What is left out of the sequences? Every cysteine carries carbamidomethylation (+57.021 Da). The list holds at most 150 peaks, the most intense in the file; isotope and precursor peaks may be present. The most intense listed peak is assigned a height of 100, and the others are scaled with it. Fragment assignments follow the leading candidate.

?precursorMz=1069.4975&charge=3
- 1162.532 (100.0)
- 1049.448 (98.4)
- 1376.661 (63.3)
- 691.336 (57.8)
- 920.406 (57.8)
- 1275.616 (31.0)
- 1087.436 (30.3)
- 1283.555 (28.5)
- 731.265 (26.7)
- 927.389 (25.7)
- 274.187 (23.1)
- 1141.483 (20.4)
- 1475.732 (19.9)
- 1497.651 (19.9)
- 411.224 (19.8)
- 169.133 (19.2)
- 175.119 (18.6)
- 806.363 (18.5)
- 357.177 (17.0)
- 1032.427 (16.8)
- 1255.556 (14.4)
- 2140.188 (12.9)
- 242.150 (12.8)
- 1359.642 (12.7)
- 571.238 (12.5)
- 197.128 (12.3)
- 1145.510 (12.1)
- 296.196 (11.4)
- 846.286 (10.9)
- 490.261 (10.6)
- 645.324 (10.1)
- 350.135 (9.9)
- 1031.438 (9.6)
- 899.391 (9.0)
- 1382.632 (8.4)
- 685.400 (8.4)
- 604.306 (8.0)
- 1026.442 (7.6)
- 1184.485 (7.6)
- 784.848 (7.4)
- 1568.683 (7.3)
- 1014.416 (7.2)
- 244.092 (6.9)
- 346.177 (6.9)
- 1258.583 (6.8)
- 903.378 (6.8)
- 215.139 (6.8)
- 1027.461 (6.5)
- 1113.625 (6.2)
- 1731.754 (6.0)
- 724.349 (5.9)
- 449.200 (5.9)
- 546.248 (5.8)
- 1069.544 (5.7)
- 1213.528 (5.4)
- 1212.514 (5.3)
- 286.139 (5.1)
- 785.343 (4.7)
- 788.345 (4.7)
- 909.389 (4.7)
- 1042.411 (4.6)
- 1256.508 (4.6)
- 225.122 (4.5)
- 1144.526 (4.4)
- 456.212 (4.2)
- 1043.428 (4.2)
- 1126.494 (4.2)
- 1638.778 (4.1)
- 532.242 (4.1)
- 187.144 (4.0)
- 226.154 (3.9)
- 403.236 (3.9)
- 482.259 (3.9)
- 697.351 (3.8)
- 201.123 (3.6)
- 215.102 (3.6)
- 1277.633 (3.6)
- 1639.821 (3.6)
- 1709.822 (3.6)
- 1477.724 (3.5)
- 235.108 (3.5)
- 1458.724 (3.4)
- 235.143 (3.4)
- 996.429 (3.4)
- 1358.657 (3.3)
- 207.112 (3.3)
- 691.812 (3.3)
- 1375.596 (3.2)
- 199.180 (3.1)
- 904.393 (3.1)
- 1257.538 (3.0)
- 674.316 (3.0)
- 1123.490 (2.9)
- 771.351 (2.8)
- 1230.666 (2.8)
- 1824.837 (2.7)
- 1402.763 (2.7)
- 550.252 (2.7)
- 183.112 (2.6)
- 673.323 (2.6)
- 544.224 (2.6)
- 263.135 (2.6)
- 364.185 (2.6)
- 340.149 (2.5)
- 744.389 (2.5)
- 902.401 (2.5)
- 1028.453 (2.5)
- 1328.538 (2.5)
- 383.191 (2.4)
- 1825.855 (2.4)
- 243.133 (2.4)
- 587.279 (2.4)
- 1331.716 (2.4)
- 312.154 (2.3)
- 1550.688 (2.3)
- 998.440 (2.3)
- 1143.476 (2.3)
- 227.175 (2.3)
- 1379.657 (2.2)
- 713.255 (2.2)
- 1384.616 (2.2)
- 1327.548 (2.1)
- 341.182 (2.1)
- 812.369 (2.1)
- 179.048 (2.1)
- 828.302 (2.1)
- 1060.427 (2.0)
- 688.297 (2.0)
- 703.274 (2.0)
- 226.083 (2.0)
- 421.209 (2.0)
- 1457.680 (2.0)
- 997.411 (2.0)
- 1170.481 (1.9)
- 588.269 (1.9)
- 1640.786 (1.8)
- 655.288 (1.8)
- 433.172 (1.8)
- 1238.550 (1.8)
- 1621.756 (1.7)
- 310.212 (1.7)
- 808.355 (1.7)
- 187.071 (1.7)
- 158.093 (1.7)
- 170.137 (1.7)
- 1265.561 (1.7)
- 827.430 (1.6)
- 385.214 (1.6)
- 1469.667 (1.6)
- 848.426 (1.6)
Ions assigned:
| m/z | ion |
|---|---|
| 175.119 | y(1) +R |
| 274.187 | y(2) +V |
| 490.261 | y(4) +SE |
| 604.306 | y(5) +N |
| 691.336 | y(6) +S |
| 806.363 | y(7) +D |
| 920.406 | y(8) +N |
| 1049.448 | y(9) +E |
| 1162.532 | y(10) +I |
| 1275.616 | y(11) +L |
| 1376.661 | y(12) +T |
| 1475.732 | y(13) +V |
| 1709.822 | y(15) +AY |
| 242.150 | b(2) +LQ |
| 357.177 | b(3) +D |
| 697.351 | b(6) +PKD |
| 812.369 | b(7) +D |
| 1087.436 | b(9) +DC |
| 544.224 | b(9)^2+ |
| 1184.485 | b(10) +P |
| 1283.555 | b(11) +V |
| 1382.632 | b(12) +V |
| 691.812 | b(12)^2+ |
| 1497.651 | b(13) +D |
| 1568.683 | b(14) +A |
| 784.848 | b(14)^2+ |
| 1731.754 | b(15) +Y |
| 1258.583 | b(22)^2+ |
| 158.093 | y(1)-17 |
| 587.279 | y(5)-17 |
| 673.323 | y(6)-18 |
| 674.316 | y(6)-17 |
| 788.345 | y(7)-18 |
| 902.401 | y(8)-18 |
| 903.378 | y(8)-17 |
| 1031.438 | y(9)-18 |
| 1032.427 | y(9)-17 |
| 1144.526 | y(10)-18 |
| 1145.510 | y(10)-17 |
| 1358.657 | y(12)-18 |
| 1359.642 | y(12)-17 |
| 1621.756 | y(14)-17 |
| 225.122 | b(2)-17 |
| 340.149 | b(3)-17 |
| 909.389 | b(8)-18 |
| 1550.688 | b(14)-18 |
| 1255.556 | a(11) |
| 169.133 | PV-28 internal |
| 183.112 | VT-18 internal |
| 187.071 | DA internal |
| 187.144 | TL-28 internal |
| 197.128 | PV internal |
| 199.180 | LI-28 internal |
| 201.123 | VT internal |
| 207.112 | AY-28 internal |
| 215.102 | VD internal |
| 215.139 | TL internal |
| 226.154 | PK internal |
| 227.175 | LI internal |
| 235.108 | AY internal |
| 243.133 | IE internal |
| 244.092 | QD internal |
| 286.139 | VDA internal |
| 296.196 | PVV internal |
| 341.182 | DPK internal |
| 346.177 | YVT-18 internal |
| 350.135 | DAY internal |
| 364.185 | YVT internal |
| 411.224 | PVVD internal |
| 449.200 | VDAY internal |
| 456.212 | DPKD internal |
| 482.259 | PVVDA internal |
| 571.238 | PKDDD internal |
| 645.324 | PVVDAY internal |
| 731.265 | PKDDDC internal |
| 170.137 | PV-28 internal isotope |
| 785.343 | b(14)^2+ isotope |
Shortlist:
* LQDPKDDDCPVVDAYVTLIENDSNSEVR	confident, 99%
Mods: only the fixed ones
Formula: C134H212N36O53S
Calculated monoisotopic mass: 3205.4721 Da
Precursor error: -0.5 ppm
Order not fixed by the main ion series: L1-Q2, P4-D6, D8-C9, S25-E26

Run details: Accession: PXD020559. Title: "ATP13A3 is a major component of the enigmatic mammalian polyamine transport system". Species: Cricetulus griseus. Sample conditions: strain: CHO cells; material: cells; extract: membrane fraction. The peptides come from proteins digested with trypsin. Instrument: Q Exactive HF. Note that fragments of known charge are reported as if singly charged.